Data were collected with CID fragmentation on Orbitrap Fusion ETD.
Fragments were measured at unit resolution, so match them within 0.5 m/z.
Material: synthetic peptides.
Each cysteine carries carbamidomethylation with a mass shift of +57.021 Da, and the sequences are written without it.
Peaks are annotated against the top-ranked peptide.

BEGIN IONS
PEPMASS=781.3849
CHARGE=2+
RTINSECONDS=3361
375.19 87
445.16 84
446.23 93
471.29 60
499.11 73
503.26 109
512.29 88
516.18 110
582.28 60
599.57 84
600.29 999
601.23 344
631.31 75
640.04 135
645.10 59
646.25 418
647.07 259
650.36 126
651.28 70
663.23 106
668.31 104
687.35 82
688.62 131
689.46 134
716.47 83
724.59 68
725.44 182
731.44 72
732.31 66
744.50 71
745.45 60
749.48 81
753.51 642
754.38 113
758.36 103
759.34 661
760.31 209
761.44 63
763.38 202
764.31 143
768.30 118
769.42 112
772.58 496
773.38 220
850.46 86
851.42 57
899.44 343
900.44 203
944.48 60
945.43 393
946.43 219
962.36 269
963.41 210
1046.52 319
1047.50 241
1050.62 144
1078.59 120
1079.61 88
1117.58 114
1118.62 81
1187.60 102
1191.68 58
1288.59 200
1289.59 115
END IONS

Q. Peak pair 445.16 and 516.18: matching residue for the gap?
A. Gap 71.02: alanine (A), residue mass 71.04.

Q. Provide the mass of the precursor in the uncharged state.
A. 1560.755 Da. Working: subtract the proton mass 1.00728 from the m/z, then multiply by 2.

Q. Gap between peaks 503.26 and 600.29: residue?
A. It works out to 97.03, which fits proline (P) (residue mass 97.05).

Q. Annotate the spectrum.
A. [(503.26, "y4+"), (600.29, "y5+ +P"), (899.44, "y7+ +IW"), (1046.52, "y8+ +F"), (1117.58, "y9+ +A"), (1288.59, "y11+ +GN"), (445.16, "b4+"), (516.18, "b5+ +A"), (663.23, "b6+ +F"), (962.36, "b8+ +IW"), (582.28, "y5-H2O+"), (499.11, "b5-NH3+"), (646.25, "b6-NH3+"), (758.36, "b7-H2O+"), (759.34, "b7-NH3+"), (944.48, "b8-H2O+"), (945.43, "b8-NH3+"), (772.58, "parent-H2O++"), (601.23, "y5+ 13C"), (760.31, "b7-NH3+ 13C"), (900.44, "y7+ 13C"), (946.43, "b8-NH3+ 13C"), (963.41, "b8+ 13C"), (1047.50, "y8+ 13C"), (1118.62, "y9+ 13C"), (1289.59, "y11+ 13C")]

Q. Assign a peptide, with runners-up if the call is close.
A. LCGNAFIWPSLFH [0.99]